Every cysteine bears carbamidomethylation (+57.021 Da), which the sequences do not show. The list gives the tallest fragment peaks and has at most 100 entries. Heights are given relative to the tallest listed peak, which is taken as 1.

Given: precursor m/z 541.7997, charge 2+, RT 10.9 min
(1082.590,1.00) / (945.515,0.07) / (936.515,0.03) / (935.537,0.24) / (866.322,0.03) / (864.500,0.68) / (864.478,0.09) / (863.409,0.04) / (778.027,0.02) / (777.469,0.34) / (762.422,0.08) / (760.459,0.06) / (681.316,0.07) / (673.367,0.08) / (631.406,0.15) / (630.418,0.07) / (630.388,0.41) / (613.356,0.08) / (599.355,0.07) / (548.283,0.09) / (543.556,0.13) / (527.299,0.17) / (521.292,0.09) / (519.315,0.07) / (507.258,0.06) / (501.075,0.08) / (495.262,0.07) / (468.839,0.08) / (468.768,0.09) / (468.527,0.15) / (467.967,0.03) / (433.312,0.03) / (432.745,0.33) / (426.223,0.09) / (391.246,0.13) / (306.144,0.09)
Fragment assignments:
ion	m/z
y5	630.388
y6 +F	777.469
y7 +S	864.500
y7^2	432.745
y8 +A	935.537
b3 +FAS	306.144
b6 +FID	681.316
y5-NH3	613.356
b5-H2O	548.283
prec	1082.590
Candidate: FASFIDKVR
Conf.: 0.70
Other contenders: something unlisted (0.30)
Observed mass: 1081.585 Da

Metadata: The sample derives from Homo sapiens. The protease used was trypsin. Mass spectrometer: timsTOF Pro. Fragmentation method: CID.